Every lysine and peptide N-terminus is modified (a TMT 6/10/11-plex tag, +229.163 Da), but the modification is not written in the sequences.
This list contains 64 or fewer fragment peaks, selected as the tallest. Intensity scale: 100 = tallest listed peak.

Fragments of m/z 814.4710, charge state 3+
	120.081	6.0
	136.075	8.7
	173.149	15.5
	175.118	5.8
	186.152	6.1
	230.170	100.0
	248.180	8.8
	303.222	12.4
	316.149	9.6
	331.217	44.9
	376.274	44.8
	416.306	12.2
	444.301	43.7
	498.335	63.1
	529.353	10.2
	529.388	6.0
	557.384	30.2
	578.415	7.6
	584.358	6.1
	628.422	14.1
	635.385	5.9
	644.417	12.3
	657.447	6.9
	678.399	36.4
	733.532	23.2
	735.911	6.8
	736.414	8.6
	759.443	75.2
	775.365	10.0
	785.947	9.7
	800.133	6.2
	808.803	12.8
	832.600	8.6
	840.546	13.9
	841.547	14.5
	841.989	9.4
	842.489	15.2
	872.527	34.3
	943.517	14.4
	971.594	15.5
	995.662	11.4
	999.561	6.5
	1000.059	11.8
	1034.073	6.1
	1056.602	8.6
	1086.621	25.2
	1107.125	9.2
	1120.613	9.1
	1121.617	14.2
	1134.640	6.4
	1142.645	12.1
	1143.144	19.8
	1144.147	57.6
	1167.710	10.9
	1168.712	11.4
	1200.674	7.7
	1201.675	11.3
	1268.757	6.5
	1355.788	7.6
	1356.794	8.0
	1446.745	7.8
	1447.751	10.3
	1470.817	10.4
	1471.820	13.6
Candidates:
1) TILSDLVDSTGDYVKK (secure, 99%)
Modified residues: only the fixed ones; Calculated mass: 2440.4033 Da; Mass error: -5.0 ppm; Share of listed intensity explained: 71%; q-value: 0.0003; Residues whose order the peaks leave open: G11-D12
Peak identities:
136.075,imm. Y
230.170,intact tag
303.222,a1
316.149,LSD internal
331.217,b1
376.274,y1
416.306,a2
444.301,b2
498.335,y4^2
529.388,a3
557.384,b3
584.358,y6^2
644.417,b4
678.399,y8^2
733.532,y2
735.911,y9^2
736.414,y9^2 M+1
759.443,b5
808.803,prec-17^3
832.600,y3
841.989,y11^2
842.489,y11^2 M+1
872.527,b6
971.594,b7
995.662,y4
999.561,y14^2
1000.059,y14^2 M+1
1086.621,b8
1167.710,y6
1168.712,y6 M+1
1268.757,y7
1355.788,y8
1356.794,y8 M+1
1446.745,b12
1447.751,b12 M+1
1470.817,y9
1471.820,y9 M+1

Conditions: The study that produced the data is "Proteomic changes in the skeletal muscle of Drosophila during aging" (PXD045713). Sampled organism(s): Drosophila melanogaster. Experimental condition: run type: fraction series; strain: w1118; material: thorax (skeletal muscle), male; mixed conditions: age 1 week and 8 weeks; fraction: 3. Cleaved with trypsin. The fragmentation method was HCD, and the measurements were made on Orbitrap Fusion.